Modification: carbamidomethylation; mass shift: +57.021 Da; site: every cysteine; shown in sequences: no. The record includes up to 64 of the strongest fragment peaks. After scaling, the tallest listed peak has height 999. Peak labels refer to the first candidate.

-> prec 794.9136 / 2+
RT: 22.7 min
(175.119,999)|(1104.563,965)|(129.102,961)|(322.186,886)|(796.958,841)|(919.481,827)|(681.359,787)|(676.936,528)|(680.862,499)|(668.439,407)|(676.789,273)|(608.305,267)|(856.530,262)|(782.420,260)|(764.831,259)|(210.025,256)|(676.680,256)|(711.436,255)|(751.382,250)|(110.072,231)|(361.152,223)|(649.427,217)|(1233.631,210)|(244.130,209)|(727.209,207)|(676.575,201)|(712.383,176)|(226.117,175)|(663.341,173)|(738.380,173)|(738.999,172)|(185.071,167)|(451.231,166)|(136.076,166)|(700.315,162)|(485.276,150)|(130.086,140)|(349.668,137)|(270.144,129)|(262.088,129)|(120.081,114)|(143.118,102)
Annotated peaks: 175.119 [y1]; 322.186 [y2]; 451.231 [y3]; 782.420 [y6]; 919.481 [y7]; 1104.563 [y9]; 680.862 [y11 2+]; 738.380 [y12 2+]; 485.276 [b4]; 608.305 [y10-NH3 2+]; 110.072 [imm(H)]; 120.081 [imm(F)]; 681.359 [y11 2+ M+1]
Interpretation: IDKQGQHAFIEFR [99%]
PTMs: none; Formula: C72H109N21O20; Monoisotopic mass: 1587.8158 Da; Mass error: -2.0 ppm; Intensity explained: 45%; Neutral mass: 1587.813 Da; Order taken from the database: K3-Q4, G5-Q6, A8-I10

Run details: Proteins were proteolysed with trypsin. Recorded with HCD fragmentation (instrument: Q Exactive HF).